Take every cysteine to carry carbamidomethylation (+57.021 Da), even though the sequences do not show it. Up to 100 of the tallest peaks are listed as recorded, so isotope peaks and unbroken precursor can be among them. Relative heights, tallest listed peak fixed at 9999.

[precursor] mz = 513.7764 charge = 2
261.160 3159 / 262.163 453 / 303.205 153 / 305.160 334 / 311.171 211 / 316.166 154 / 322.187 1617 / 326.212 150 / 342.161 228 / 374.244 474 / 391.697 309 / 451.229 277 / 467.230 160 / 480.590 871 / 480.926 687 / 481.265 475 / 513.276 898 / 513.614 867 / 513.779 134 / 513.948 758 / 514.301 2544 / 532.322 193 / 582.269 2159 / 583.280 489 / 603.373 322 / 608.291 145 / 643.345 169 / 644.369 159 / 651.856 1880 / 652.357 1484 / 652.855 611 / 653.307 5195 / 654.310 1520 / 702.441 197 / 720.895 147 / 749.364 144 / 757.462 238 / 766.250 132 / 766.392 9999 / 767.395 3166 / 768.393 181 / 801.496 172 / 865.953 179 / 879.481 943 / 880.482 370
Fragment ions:
* 322.19 = y2
* 451.23 = y3
* 582.27 = y4
* 653.31 = y5
* 766.39 = y6
* 879.48 = y7
* 261.16 = b2
* 374.24 = b3
* 305.16 = y2-NH3
* 749.36 = y6-NH3
* 513.78 = precursor²⁺
* 316.17 = int LAM
* 262.16 = b2 M+1
* 654.31 = y5 M+1
* 767.40 = y6 M+1
* 768.39 = y6 M+2
* 880.48 = y7 M+1
Suggested sequence: FLLAMEFR (99%)
Mods: none | Chemical formula: C49H75N11O11S | Mass error: +1.4 ppm | Explained intensity: 67% | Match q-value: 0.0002 | Measured neutral mass: 1025.538 Da | Cleavage: one end was not made by the enzyme

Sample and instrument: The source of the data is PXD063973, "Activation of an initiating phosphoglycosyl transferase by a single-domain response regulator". The analysed material came from Myxococcus xanthus DK 1622. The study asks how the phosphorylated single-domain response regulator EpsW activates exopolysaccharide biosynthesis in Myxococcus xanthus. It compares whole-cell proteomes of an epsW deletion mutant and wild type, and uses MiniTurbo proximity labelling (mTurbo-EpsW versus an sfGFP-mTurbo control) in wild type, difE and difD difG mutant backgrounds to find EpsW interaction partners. Recorded for this sample: strain: DK1622 background; material: cells. The digest was prepared with trypsin. MS2 spectra: HCD, acquired on Orbitrap Exploris 480.